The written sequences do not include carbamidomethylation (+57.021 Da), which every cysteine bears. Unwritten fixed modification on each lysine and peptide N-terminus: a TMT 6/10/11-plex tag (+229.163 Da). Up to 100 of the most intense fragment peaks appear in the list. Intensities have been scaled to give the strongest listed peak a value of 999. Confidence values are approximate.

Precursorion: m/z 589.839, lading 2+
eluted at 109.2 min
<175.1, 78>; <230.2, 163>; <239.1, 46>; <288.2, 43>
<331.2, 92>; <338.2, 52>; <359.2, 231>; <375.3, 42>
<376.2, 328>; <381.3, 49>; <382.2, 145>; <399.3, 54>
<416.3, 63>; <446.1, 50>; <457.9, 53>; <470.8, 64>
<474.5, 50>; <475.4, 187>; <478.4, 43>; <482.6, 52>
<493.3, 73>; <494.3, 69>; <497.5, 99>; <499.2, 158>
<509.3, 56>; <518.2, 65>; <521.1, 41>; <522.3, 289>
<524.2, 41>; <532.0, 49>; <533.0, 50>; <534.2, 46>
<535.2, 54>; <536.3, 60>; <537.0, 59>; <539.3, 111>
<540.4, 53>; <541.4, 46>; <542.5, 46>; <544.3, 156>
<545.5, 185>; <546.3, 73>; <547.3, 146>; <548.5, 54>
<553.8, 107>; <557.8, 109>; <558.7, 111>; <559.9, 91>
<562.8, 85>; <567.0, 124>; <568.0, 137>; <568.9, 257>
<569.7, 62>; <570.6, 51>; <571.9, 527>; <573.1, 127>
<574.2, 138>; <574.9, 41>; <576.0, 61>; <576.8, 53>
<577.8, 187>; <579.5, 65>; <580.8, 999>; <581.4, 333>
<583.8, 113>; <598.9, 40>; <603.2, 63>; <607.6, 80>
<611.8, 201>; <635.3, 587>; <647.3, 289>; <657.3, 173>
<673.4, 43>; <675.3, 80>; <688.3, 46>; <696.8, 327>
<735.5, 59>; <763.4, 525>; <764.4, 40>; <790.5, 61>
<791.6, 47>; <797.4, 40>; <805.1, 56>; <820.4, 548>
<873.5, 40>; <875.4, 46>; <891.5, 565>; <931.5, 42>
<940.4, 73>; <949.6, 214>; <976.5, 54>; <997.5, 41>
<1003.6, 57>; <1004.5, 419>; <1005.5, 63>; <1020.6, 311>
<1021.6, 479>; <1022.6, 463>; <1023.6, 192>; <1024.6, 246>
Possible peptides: {"EYIQQLR": 0.99}
Mods: only the fixed ones
Formula: C50[13C]4H88N13[15N]O15
Matched intensity: 35%
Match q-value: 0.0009
Protein: Large ribosomal subunit protein uL22m (Mrpl22, P0C2C0)
Protein positions: 192-198
Organism: Rattus norvegicus
Matched peaks: 580.8 (precursor-H2O++), 635.3 (b(3)), 891.5 (b(5)), 820.4 (y(6)), 763.4 (b(4)), 1004.5 (b(6)), 522.3 (b(2)), 359.2 (b(1)), 657.3 (y(5)), 544.3 (y(4)), 331.2 (a(1)), 175.1 (y(1)), 416.3 (y(3)), 1005.5 (b(6) isotope), 976.5 (a(6)), 399.3 (y(3)-NH3), 288.2 (y(2)), 764.4 (b(4) isotope), 873.5 (b(5)-H2O)

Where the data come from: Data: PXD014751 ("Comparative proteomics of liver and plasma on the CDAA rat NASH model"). The sample was prepared from Rattus norvegicus. Conditions of this sample: strain: Han Wistar (RjHan:WI); time: 12 weeks on diet; diet: CDAA and CSAA animals mixed in one TMT plex. Cleavage enzyme: trypsin. The mass spectrometer used was Orbitrap Fusion Lumos, with CID as the fragmentation method. MS2 resolution: low (0.5 m/z tolerance).